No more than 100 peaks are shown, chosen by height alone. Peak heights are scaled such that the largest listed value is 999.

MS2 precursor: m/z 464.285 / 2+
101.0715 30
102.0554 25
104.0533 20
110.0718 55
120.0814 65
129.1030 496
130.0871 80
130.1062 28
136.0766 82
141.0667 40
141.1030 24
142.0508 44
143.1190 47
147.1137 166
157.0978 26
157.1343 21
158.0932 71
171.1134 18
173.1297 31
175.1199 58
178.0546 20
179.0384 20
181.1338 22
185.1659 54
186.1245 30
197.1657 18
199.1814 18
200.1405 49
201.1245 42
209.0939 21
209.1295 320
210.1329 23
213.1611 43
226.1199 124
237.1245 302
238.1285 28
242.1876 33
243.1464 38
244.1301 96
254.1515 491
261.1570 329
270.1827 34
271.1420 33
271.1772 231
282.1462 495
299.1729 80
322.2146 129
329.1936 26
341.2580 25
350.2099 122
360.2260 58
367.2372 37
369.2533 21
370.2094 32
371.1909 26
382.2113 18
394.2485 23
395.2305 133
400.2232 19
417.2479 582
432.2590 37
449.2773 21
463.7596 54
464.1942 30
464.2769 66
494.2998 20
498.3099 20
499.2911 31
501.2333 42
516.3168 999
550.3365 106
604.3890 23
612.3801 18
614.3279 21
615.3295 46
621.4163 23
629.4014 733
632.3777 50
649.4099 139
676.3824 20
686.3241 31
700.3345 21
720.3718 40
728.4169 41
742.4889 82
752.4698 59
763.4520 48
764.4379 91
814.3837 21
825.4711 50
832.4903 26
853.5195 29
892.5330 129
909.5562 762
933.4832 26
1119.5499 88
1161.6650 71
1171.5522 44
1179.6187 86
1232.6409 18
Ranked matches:
1. [Carbamidomethyl]-QLIVGVNK: about even, 60%
2. other: about even, 40%
Precursor neutral mass: 926.555 Da
Fragment ions:
101.07,immonium Q
129.10,y1-H2O
130.09,y1-NH3
130.11,y1-H2O M+1
147.11,y1
157.10,int(VG)
158.09,a1
185.17,int(IV-CO)
209.13,y4 2+
213.16,int(IV)
243.15,y2-H2O
244.13,y2-NH3
261.16,y2
270.18,int(IVG)
271.14,int(GVN)
271.18,a2
282.15,b2-NH3
299.17,b2
360.23,y3
369.25,int(IVGV)
370.21,int(VGVN)
394.25,b3-H2O
395.23,b3-NH3
400.22,y4-NH3
417.25,y4
494.30,b4-NH3
499.29,y5-NH3
516.32,y5
550.34,b5-H2O
612.38,y6-NH3
629.40,y6
649.41,b6-H2O
742.49,y7
763.45,b7-H2O
764.44,b7-NH3

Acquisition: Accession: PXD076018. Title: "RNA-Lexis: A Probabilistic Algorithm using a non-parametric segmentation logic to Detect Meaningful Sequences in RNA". Derived from Homo sapiens. The peptides come from proteins digested with trypsin. Spectra were acquired on Orbitrap Exploris 480. Note that fragments of known charge are reported as if singly charged.